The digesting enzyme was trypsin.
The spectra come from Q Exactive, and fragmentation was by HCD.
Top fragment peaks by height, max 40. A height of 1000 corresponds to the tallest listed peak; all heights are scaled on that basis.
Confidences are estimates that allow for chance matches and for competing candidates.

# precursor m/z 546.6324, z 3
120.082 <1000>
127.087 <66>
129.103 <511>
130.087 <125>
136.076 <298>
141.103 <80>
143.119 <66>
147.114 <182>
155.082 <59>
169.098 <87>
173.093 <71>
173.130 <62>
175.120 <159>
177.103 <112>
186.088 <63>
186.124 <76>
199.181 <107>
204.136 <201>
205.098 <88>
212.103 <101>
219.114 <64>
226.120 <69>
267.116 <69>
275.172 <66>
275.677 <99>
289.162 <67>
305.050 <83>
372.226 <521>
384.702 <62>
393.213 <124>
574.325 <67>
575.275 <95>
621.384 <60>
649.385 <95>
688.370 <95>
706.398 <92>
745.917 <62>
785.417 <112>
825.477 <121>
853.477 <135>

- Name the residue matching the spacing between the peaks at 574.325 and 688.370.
  The spacing of 114.045 matches asparagine (N), whose residue mass is 114.043.

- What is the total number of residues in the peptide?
  It contains 16 residues.

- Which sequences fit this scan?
  FGPNRPIAPNTTPAGK
Match confidence: very strong
Also possible: n/a

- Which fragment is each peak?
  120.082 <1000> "imm(F)"
127.087 <66> "internal GP-CO"
129.103 <511> "y1-H2O"
130.087 <125> "y1-NH3"
136.076 <298> "?"
141.103 <80> "internal AP-CO"
143.119 <66> "?"
147.114 <182> "y1"
155.082 <59> "internal GP"
169.098 <87> "internal AP"
173.093 <71> "?"
173.130 <62> "?"
175.120 <159> "?"
177.103 <112> "a2"
186.088 <63> "?"
186.124 <76> "y2-H2O"
199.181 <107> "?"
204.136 <201> "y2"
205.098 <88> "b2"
212.103 <101> "internal PN"
219.114 <64> "?"
226.120 <69> "internal PAG"
267.116 <69> "?"
275.172 <66> "y3"
275.677 <99> "?"
289.162 <67> "?"
305.050 <83> "?"
372.226 <521> "y4"
384.702 <62> "y8-NH3(2+)"
393.213 <124> "y8(2+)"
574.325 <67> "y6"
575.275 <95> "?"
621.384 <60> "?"
649.385 <95> "internal PNRPIA"
688.370 <95> "y7"
706.398 <92> "?"
745.917 <62> "y15(2+)"
785.417 <112> "y8"
825.477 <121> "a8"
853.477 <135> "b8"